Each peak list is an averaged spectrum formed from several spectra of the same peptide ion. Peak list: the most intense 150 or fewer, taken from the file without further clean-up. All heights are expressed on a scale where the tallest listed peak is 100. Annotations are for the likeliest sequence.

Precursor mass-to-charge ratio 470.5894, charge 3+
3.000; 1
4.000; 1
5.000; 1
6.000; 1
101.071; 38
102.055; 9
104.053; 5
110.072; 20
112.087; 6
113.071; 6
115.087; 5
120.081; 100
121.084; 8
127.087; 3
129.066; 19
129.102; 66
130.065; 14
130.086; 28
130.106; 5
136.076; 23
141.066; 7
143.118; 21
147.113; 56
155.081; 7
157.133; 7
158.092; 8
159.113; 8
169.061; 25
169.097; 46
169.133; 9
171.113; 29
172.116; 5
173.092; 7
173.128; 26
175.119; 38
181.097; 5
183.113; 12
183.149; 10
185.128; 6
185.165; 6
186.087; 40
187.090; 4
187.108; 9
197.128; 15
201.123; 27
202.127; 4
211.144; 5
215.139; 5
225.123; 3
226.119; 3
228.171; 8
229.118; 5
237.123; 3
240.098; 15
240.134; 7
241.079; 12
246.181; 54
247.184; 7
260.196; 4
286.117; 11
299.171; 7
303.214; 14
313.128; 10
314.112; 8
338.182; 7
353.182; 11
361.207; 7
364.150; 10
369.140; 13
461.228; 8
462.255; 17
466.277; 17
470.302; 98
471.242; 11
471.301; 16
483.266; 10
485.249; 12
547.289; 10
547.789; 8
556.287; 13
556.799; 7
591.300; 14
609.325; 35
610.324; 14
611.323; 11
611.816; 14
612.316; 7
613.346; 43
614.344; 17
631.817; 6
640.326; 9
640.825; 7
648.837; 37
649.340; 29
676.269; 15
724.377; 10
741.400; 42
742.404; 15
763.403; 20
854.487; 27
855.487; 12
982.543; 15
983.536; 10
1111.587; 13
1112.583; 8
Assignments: Imm-Q 101.07, Imm-E 102.06, Imm-R-NH3 112.09, Imm-F 120.08, Imm-F isotope 121.08, y1-H2O+ 129.10, y1-NH3+ 130.09, y1-H2O+ isotope 130.11, Imm-Y 136.08, a2+ 143.12, y1+ 147.11, b2+ 171.11, b2+ isotope 172.12, b3+ 299.17, y2+ 303.21, y3+ 466.28, y7-NH3++ 483.27, y8-H2O++ 547.29, y8-H2O++ isotope 547.79, y9-NH3++ 611.82, y9-NH3++ isotope 612.32, y4+ 613.35, y4+ isotope 614.34, y10-NH3++ 640.33, y10-NH3++ isotope 640.83, y10++ 648.84, y10++ isotope 649.34, y5-NH3+ 724.38, y5+ 741.40, y5+ isotope 742.40, y6+ 854.49, y6+ isotope 855.49, y7+ 982.54, y7+ isotope 983.54, y8+ 1111.59, y8+ isotope 1112.58
Sequence: IGQEQLQFYRK
Match confidence: confident
Modified residues: none
Bonds covered: 10 of 10
Protein match: Type I restriction enzyme EcoKI methylase subunit (hsdM, P08957)
Protein's organism: Escherichia coli
Order not shown by the fragments: none

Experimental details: Organism of origin: Escherichia coli. Fragmentation used: HCD.